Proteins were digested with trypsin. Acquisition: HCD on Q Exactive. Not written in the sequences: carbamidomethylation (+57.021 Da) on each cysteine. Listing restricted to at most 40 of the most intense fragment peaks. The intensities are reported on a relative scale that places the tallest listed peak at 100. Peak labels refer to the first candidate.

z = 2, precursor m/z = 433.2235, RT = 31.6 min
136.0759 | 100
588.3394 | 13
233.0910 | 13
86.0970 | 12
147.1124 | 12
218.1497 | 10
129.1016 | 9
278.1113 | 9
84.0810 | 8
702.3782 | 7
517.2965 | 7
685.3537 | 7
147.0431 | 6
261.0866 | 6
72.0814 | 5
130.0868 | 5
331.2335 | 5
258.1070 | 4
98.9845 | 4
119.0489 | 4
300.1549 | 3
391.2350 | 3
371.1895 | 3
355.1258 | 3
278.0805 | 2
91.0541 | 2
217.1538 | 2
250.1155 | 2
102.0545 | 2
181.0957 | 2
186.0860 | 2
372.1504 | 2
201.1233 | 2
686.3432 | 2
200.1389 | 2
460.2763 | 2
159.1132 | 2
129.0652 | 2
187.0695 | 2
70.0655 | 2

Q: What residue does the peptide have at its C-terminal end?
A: Lysine, symbol K.

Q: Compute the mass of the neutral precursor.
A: 864.432 Da, i.e. (m/z − 1.00728) × 2.

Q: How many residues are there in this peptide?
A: Number of residues: 8.

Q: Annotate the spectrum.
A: 84.0810: immonium K-NH3, 86.0970: immonium L/I, 102.0545: immonium E, 129.0652: AG internal, 129.1016: y1-H2O+, 130.0868: y1-NH3+, 136.0759: immonium Y, 147.1124: y1+, 186.0860: NA internal, 187.0695: GE internal, 200.1389: y2-H2O+, 201.1233: y2-NH3+, 218.1497: y2+, 250.1155: a2+, 258.1070: AGE internal, 261.0866: b2-NH3+, 278.1113: b2+, 300.1549: GEL internal, 331.2335: y3+, 371.1895: AGEL internal, 372.1504: NAGE internal, 460.2763: y4+, 517.2965: y5+, 588.3394: y6+, 685.3537: y7-NH3+, 702.3782: y7+

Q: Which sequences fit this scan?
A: YNAGELAK
Certainty: 99%

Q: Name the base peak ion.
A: mz=136.0759; ion=immonium Y; description=the immonium ion of tyrosine

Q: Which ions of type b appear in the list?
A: b2.

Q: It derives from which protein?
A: C-1-tetrahydrofolate synthase, mitochondrial (MIS1, P09440), residues 159 to 166.

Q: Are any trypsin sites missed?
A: Missed sites: 0.